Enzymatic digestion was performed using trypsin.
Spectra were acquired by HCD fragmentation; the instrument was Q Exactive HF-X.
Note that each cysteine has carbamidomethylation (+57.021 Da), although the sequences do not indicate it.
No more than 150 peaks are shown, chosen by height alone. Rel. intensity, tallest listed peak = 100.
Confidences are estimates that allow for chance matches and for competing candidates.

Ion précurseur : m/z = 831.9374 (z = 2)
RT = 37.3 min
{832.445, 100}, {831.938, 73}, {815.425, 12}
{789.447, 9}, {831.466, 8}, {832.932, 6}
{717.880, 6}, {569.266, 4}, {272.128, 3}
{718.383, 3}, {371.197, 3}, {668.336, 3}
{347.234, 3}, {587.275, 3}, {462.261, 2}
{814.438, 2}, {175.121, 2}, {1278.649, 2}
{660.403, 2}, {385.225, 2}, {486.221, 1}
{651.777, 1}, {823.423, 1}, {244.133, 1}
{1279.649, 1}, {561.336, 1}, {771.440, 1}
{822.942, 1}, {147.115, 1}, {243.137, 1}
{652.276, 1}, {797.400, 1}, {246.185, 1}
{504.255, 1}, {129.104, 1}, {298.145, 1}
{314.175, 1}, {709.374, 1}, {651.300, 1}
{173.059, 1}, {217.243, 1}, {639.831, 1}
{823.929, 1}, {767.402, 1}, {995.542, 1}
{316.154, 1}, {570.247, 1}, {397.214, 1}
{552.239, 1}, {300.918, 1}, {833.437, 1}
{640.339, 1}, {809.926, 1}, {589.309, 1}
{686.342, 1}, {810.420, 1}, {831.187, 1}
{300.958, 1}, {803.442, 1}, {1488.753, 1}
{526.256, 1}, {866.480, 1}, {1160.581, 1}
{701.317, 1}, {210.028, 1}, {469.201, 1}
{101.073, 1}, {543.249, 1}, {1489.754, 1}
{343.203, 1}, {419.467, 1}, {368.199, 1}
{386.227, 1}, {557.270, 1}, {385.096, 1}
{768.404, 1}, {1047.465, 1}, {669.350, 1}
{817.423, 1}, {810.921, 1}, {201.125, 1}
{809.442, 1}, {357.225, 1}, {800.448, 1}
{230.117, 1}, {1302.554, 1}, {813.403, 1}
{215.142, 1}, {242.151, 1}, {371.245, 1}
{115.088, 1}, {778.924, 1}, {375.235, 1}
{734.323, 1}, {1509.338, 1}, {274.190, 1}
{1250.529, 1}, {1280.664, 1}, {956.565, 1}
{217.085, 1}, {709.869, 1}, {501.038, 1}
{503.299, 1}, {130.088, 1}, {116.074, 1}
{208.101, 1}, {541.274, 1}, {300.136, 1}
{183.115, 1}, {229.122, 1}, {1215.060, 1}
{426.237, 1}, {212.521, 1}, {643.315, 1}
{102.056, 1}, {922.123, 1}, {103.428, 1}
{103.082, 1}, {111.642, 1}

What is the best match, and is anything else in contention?
IDRPGEESYIQTVR (prob. 0.99)

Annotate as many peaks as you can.
immonium Q 101.073; immonium E 102.056; y1+ 175.121; a2+ 201.125; b2+ 229.122; y2+ 274.190; IQT internal 343.203; a3+ 357.225; b3-NH3+ 368.199; y3+ 375.235; b3+ 385.225; b3+ iso1 386.227; y4+ 503.299; y11++ 639.831; b6+ 668.336; b12-H2O++ 686.342; y12-NH3++ 709.374; y12++ 717.880; y12++ iso1 718.383; b7+ 797.400; p-H2O++ 822.942; p-NH3++ 823.423; p-NH3++ iso1 823.929; p++ 831.938; p++ iso1 832.445; y7+ 866.480; y8+ 995.542; b10+ 1160.581; y11+ 1278.649; y11+ iso1 1279.649; b13+ 1488.753; b13+ iso1 1489.754

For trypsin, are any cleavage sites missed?
Zero missed sites.

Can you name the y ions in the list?
y1, y2, y3, y4, y7, y8, y11 and y12.

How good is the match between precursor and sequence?
m/z (calc) = 831.9259; error = +13.8 ppm.